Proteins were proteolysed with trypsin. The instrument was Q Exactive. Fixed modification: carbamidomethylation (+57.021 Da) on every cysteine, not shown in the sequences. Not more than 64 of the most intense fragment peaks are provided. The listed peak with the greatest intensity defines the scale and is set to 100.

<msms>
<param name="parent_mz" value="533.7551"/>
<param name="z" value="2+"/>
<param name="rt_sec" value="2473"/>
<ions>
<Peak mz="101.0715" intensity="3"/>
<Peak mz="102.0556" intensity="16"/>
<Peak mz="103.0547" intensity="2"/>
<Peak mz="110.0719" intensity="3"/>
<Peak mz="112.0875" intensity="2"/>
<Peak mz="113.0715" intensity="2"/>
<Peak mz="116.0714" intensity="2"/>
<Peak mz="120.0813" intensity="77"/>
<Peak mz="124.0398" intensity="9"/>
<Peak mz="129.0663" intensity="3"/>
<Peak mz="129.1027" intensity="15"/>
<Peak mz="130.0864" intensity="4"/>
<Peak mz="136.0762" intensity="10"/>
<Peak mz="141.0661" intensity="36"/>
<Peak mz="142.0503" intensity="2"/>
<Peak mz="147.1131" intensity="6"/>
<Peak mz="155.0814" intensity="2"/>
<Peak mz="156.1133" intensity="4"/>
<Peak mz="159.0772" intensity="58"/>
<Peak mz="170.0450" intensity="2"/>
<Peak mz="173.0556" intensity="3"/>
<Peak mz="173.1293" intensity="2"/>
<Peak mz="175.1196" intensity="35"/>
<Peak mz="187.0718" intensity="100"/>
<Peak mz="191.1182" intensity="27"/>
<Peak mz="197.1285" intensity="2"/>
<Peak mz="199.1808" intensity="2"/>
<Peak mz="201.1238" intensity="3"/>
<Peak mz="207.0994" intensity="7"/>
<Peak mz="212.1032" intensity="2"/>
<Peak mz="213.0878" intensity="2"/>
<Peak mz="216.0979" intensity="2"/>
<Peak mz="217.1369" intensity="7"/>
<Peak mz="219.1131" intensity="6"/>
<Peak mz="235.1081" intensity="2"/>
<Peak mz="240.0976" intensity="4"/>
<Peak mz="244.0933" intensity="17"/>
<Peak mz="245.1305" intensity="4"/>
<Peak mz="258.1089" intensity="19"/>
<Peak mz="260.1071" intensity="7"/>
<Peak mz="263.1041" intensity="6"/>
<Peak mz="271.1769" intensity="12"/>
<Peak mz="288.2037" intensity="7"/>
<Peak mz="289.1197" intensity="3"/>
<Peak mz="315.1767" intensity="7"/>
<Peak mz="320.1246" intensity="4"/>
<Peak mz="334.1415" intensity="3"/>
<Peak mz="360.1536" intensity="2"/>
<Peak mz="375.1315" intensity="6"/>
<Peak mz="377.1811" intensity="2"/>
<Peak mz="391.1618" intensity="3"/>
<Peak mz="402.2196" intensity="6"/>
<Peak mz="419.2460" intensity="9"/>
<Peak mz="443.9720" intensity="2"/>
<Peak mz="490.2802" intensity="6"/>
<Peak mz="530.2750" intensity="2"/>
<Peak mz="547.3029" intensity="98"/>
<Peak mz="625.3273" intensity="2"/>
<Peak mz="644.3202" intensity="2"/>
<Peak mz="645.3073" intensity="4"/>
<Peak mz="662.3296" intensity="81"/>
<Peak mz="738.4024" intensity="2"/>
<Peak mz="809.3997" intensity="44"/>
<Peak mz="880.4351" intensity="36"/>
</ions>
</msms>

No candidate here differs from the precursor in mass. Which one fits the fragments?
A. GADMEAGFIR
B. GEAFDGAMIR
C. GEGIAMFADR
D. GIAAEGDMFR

B. The counts of b and y ions that match are 5 for A, 10 for B, 4 for C and 1 for D.

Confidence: 0.99
Peak identities: 175.1196 is y1, 288.2037 is y2, 419.2460 is y3, 490.2802 is y4, 547.3029 is y5, 662.3296 is y6, 809.3997 is y7, 880.4351 is y8, 187.0718 is b2, 258.1089 is b3, 271.1769 is y2-17, 402.2196 is y3-17, 530.2750 is y5-17, 644.3202 is y6-18, 645.3073 is y6-17, 240.0976 is b3-18, 159.0772 is a2, 101.0715 is internal GA-28, 129.0663 is internal GA, 173.0556 is internal DG, 191.1182 is internal AF-28, 217.1369 is internal MI-28, 219.1131 is internal AF, 235.1081 is internal FD-28, 244.0933 is internal DGA, 245.1305 is internal MI, 260.1071 is internal GAM, 263.1041 is internal FD, 320.1246 is internal FDG, 334.1415 is internal AFD, 375.1315 is internal DGAM, 391.1618 is internal AFDG, 102.0556 is imm. E, 112.0875 is imm. R-17, 120.0813 is imm. F